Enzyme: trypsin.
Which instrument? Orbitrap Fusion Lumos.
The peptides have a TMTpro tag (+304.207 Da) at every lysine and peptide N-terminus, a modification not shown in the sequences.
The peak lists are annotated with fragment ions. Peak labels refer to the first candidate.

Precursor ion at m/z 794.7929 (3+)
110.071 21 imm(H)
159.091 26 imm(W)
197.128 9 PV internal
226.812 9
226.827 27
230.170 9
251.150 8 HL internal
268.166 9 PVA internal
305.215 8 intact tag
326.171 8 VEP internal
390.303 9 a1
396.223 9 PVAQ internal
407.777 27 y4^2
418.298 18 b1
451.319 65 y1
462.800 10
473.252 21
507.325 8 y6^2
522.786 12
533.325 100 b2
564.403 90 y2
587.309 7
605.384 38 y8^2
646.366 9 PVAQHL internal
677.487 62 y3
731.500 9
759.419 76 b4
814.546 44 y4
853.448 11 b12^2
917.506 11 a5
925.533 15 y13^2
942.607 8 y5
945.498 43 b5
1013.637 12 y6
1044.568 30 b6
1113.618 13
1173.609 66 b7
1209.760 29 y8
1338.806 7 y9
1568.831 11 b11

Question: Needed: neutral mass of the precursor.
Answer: 2381.357 Da, which is the difference m/z − 1.00728 multiplied by 3.

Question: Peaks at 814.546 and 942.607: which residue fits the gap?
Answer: Subtraction gives 128.061, which matches the residue mass of glutamine (Q) (128.059).

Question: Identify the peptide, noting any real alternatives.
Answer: IDPEWVEPVAQHLIK (near certain)

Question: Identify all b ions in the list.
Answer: b1, b2, b4, b5, b6, b7, b11 and b12.

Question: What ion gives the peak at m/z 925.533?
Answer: At m/z 925.533 the ion is y13^2, which denotes the last 13 residues (PEWVEPVAQHLIK), charge 2+.